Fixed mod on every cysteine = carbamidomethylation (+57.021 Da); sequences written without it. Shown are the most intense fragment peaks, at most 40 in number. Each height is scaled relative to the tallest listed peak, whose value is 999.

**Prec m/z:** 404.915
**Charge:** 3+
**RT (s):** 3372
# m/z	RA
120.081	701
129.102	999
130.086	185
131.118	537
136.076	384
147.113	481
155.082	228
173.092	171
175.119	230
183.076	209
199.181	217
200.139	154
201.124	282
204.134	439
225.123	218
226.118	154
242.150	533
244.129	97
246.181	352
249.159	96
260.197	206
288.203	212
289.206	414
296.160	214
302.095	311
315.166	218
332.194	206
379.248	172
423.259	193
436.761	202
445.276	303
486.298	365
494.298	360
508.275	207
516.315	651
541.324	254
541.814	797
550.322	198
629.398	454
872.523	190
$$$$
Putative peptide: LQVDKLALQGK
Posterior probability: 99%
Chemical formula: C54H97N15O16 | Monoisotopic mass: 1211.7238 Da | Matched intensity: 54% | Protein's organism: Liquorilactobacillus hordei | Observed mass: 1211.723 Da | Stretches of unproven order: none
Ion assignments:
129.102: y1-H2O
130.086: y1-NH3
147.113: y1
204.134: y2
225.123: b2-NH3
242.150: b2
244.129: int(DK)
315.166: y3-NH3
332.194: y3
379.248: y7++
436.761: y8++
445.276: y4
486.298: y9++
516.315: y5
541.324: y10-H2O++
541.814: y10-NH3++
550.322: y10++
629.398: y6
872.523: y8

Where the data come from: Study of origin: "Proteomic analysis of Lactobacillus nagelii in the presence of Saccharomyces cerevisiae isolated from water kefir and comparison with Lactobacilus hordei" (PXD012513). Sample conditions: organism: Liquorilactobacillus hordei; strain: TMW 1.1822; material: whole culture cells; treatment: none (single culture); time: 10 hour; medium: water kefir medium. Digested with trypsin. The peptide ions were fragmented by HCD; the mass spectrometer was Q Exactive HF.